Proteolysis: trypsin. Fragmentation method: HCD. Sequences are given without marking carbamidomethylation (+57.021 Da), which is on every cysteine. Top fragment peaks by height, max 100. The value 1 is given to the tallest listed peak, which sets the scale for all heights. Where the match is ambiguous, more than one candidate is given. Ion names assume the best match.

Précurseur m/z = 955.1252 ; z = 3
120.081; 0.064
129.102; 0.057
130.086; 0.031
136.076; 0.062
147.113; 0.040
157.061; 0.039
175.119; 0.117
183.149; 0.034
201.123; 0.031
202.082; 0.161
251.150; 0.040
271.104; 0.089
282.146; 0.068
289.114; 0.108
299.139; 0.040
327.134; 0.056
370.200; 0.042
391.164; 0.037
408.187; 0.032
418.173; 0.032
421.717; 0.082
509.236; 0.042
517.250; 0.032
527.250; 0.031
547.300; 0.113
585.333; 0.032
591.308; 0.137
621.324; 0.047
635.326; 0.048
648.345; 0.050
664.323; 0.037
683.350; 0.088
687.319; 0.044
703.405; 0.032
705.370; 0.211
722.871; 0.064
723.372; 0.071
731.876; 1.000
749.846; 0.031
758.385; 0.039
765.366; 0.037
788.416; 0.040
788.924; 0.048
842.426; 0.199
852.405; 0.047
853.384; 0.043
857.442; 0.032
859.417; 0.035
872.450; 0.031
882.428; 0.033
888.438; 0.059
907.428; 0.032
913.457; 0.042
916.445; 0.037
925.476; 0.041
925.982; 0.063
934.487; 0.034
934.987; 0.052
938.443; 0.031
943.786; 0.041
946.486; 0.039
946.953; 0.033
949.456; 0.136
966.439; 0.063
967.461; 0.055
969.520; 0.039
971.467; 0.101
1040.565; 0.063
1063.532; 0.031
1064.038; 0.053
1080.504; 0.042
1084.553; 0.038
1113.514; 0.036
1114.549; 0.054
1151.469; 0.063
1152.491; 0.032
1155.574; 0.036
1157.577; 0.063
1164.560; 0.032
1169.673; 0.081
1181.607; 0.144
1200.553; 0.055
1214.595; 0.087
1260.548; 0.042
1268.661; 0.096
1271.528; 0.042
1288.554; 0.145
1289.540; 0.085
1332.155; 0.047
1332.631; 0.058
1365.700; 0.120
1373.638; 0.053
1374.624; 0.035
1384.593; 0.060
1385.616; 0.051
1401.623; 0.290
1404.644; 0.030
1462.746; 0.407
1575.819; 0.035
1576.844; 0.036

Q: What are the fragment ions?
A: 175.119 -> y1, 547.300 -> y4, 648.345 -> y5, 705.370 -> y6, 842.426 -> y7, 421.717 -> y7²⁺, 971.467 -> y8, 1084.553 -> y9, 1181.607 -> y10, 591.308 -> y10²⁺, 1365.700 -> y12, 683.350 -> y12²⁺, 1462.746 -> y13, 731.876 -> y13²⁺, 1575.819 -> y14, 788.416 -> y14²⁺, 925.476 -> y16²⁺, 1063.532 -> y18²⁺, 1157.577 -> y20²⁺, 1214.595 -> y21²⁺, 202.082 -> b2, 289.114 -> b3, 1151.469 -> b10, 1401.623 -> b12, 749.846 -> b13²⁺, 946.953 -> b17²⁺, 722.871 -> y13-H2O²⁺, 271.104 -> b3-H2O, 418.173 -> b4-H2O, 1384.593 -> b12-NH3, 938.443 -> b17-NH3²⁺, 949.456 -> prec-NH3³⁺, 251.150 -> HL internal, 282.146 -> PPS internal, 517.250 -> EHHL internal, 621.324 -> PPSPLE internal, 120.081 -> immonium F, 723.372 -> y13-H2O²⁺ M+1, 788.924 -> y14²⁺ M+1, 925.982 -> y16²⁺ M+1, 1064.038 -> y18²⁺ M+1

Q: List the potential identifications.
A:
1) SNSFNSTFEHHLPPSPLEHGTPFQR, 99%

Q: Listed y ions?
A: y1, y4, y5, y6, y7, y8, y9, y10, y12, y13, y14, y16, y18, y20 and y21.

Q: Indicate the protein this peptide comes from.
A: Regulation of nuclear pre-mRNA domain-containing protein 2 (RPRD2, Q5VT52), residues 1183 to 1207.

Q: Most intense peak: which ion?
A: The m/z 731.876 peak is y13²⁺, meaning the last 13 residues (PPSPLEHGTPFQR), charge 2+.

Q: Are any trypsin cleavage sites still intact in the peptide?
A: Zero missed sites.